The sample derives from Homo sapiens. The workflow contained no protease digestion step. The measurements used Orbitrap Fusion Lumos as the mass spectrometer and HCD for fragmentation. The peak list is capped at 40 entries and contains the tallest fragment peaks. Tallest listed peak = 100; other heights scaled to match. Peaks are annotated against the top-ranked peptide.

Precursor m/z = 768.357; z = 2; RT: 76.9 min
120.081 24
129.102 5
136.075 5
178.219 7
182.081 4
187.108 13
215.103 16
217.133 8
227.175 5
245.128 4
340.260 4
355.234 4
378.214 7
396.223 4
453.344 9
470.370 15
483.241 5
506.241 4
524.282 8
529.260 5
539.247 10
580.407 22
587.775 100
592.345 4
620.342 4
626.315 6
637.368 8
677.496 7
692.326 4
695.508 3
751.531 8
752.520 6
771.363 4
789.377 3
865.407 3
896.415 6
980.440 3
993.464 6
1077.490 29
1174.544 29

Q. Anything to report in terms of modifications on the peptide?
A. No.

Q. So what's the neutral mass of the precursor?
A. 1534.699 Da, found by subtracting 1.00728 from the m/z and multiplying the difference by 2.

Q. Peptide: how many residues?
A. It has 13 residues.

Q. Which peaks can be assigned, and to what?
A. 120.081 [imm F] | 136.075 [imm Y] | 182.081 [y1] | 187.108 [a2] | 215.103 [b2] | 217.133 [int. FP-CO] | 245.128 [int. FP] | 529.260 [int. PDSTK] | 539.247 [y9^2] | 587.775 [y10^2] | 626.315 [int. PPDSTK] | 692.326 [int. PDSTKY] | 865.407 [y7] | 980.440 [y8] | 1077.490 [y9] | 1174.544 [y10]

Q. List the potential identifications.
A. DVFPPDSTKYGFY
Certainty: confident, 99%
Competing matches: none close

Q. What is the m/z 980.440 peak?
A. m/z 980.440 is assigned as y8, that is, the last 8 residues (DSTKYGFY), charge 1+.

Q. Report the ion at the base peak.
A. The ion at m/z 587.775 is y10^2, corresponding to the last 10 residues (PPDSTKYGFY), charge 2+.

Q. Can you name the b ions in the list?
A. b2.